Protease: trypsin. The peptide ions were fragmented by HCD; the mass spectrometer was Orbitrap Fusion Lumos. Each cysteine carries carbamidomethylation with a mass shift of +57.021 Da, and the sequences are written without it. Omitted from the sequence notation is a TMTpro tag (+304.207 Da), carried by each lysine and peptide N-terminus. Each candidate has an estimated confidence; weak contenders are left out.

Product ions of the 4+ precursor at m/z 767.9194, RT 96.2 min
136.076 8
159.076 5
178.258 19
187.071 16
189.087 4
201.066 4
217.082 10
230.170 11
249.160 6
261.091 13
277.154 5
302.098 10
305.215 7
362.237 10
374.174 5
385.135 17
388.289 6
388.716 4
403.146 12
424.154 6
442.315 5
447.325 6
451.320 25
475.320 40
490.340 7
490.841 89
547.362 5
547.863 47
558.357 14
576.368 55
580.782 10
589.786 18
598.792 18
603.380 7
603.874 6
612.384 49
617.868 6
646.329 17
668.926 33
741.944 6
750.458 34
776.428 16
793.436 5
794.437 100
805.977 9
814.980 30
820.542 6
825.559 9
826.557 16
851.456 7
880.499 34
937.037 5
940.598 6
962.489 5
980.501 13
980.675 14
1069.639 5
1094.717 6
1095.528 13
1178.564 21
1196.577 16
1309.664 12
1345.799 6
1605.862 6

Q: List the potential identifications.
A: GITW(diox)GEDTLMEYLENPKK, probable

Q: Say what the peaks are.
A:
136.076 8 immonium Y
159.076 5 GE-CO internal
178.258 19 ?
187.071 16 GE internal
189.087 4 DT-CO internal
201.066 4 ?
217.082 10 DT internal
230.170 11 ?
249.160 6 YL-CO internal
261.091 13 ME internal
277.154 5 YL internal
302.098 10 GED internal
305.215 7 whole tag
362.237 10 b1
374.174 5 LME internal
385.135 17 ?
388.289 6 ?
388.716 4 ?
403.146 12 GEDT internal
424.154 6 MEY internal
442.315 5 y2++
447.325 6 a2
451.320 25 y1
475.320 40 b2
490.340 7 ?
490.841 89 y3++
547.362 5 ?
547.863 47 y4++
558.357 14 b3-H2O
576.368 55 b3
580.782 10 ?
589.786 18 ?
598.792 18 ?
603.380 7 y5-H2O++
603.874 6 y5-NH3++
612.384 49 y5++
617.868 6 ?
646.329 17 ?
668.926 33 y6++
741.944 6 y7-NH3++
750.458 34 y7++
776.428 16 b4-H2O
793.436 5 ?
794.437 100 b4
805.977 9 y8-H2O++
814.980 30 y8++
820.542 6 ?
825.559 9 ?
826.557 16 ?
851.456 7 b5
880.499 34 y9++
937.037 5 y10++
940.598 6 ?
962.489 5 b6-H2O
980.501 13 b6
980.675 14 y3
1069.639 5 ?
1094.717 6 y4
1095.528 13 b7
1178.564 21 b8-H2O
1196.577 16 b8
1309.664 12 b9
1345.799 6 ?
1605.862 6 ?

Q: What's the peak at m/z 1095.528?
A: It is b7 at m/z 1095.528: the first 7 residues (GITWGED), charge 1+.

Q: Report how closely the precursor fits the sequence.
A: Calculation gives m/z 767.9162, hence an error of +4.1 ppm.

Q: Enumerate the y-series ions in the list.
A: y1, y2, y3, y4, y5, y6, y7, y8, y9 and y10.